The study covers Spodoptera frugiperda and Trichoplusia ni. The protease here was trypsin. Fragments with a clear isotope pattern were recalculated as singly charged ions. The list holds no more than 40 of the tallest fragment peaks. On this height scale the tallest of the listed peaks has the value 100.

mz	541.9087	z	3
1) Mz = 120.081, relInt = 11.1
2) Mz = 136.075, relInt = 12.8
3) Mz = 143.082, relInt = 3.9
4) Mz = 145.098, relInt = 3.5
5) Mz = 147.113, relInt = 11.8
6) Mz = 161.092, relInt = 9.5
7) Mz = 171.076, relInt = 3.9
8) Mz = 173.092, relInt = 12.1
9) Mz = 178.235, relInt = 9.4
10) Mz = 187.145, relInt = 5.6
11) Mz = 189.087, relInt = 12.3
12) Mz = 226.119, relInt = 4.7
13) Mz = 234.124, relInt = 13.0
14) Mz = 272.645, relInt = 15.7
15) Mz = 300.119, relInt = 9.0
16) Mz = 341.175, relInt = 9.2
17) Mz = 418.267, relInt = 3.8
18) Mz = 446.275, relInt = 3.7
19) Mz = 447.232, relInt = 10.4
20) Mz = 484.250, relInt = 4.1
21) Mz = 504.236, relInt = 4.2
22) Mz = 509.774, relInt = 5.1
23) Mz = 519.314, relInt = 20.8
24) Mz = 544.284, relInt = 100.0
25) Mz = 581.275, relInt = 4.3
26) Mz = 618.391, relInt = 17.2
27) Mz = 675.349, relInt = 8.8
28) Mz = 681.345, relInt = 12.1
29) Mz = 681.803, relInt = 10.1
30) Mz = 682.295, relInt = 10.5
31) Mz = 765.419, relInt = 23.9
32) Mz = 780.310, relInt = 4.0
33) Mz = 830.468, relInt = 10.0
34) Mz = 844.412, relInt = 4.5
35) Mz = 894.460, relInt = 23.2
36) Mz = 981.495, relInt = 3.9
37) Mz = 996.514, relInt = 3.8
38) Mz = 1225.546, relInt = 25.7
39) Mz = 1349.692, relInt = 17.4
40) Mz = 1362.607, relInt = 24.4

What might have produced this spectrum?
NFHSMYYHPSNAR
How sure: 0.99

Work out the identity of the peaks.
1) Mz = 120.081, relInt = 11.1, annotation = F immonium
2) Mz = 136.075, relInt = 12.8, annotation = Y immonium
3) Mz = 143.082, relInt = 3.9, annotation = ?
4) Mz = 145.098, relInt = 3.5, annotation = ?
5) Mz = 147.113, relInt = 11.8, annotation = ?
6) Mz = 161.092, relInt = 9.5, annotation = ?
7) Mz = 171.076, relInt = 3.9, annotation = ?
8) Mz = 173.092, relInt = 12.1, annotation = ?
9) Mz = 178.235, relInt = 9.4, annotation = ?
10) Mz = 187.145, relInt = 5.6, annotation = ?
11) Mz = 189.087, relInt = 12.3, annotation = ?
12) Mz = 226.119, relInt = 4.7, annotation = ?
13) Mz = 234.124, relInt = 13.0, annotation = a2
14) Mz = 272.645, relInt = 15.7, annotation = y5++
15) Mz = 300.119, relInt = 9.0, annotation = b5-H2O++
16) Mz = 341.175, relInt = 9.2, annotation = y6++
17) Mz = 418.267, relInt = 3.8, annotation = ?
18) Mz = 446.275, relInt = 3.7, annotation = ?
19) Mz = 447.232, relInt = 10.4, annotation = y4
20) Mz = 484.250, relInt = 4.1, annotation = ?
21) Mz = 504.236, relInt = 4.2, annotation = y8++
22) Mz = 509.774, relInt = 5.1, annotation = ?
23) Mz = 519.314, relInt = 20.8, annotation = ?
24) Mz = 544.284, relInt = 100.0, annotation = y5
25) Mz = 581.275, relInt = 4.3, annotation = ?
26) Mz = 618.391, relInt = 17.2, annotation = ?
27) Mz = 675.349, relInt = 8.8, annotation = ?
28) Mz = 681.345, relInt = 12.1, annotation = y6
29) Mz = 681.803, relInt = 10.1, annotation = y11++
30) Mz = 682.295, relInt = 10.5, annotation = ?
31) Mz = 765.419, relInt = 23.9, annotation = ?
32) Mz = 780.310, relInt = 4.0, annotation = b6
33) Mz = 830.468, relInt = 10.0, annotation = ?
34) Mz = 844.412, relInt = 4.5, annotation = y7
35) Mz = 894.460, relInt = 23.2, annotation = ?
36) Mz = 981.495, relInt = 3.9, annotation = ?
37) Mz = 996.514, relInt = 3.8, annotation = ?
38) Mz = 1225.546, relInt = 25.7, annotation = y10
39) Mz = 1349.692, relInt = 17.4, annotation = ?
40) Mz = 1362.607, relInt = 24.4, annotation = y11

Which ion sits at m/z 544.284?
The peak at m/z 544.284 is y5: the last 5 residues (PSNAR), charge 1+.

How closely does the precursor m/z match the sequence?
The calculated m/z is 541.9089, so the error is -0.4 ppm.

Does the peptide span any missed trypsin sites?
None.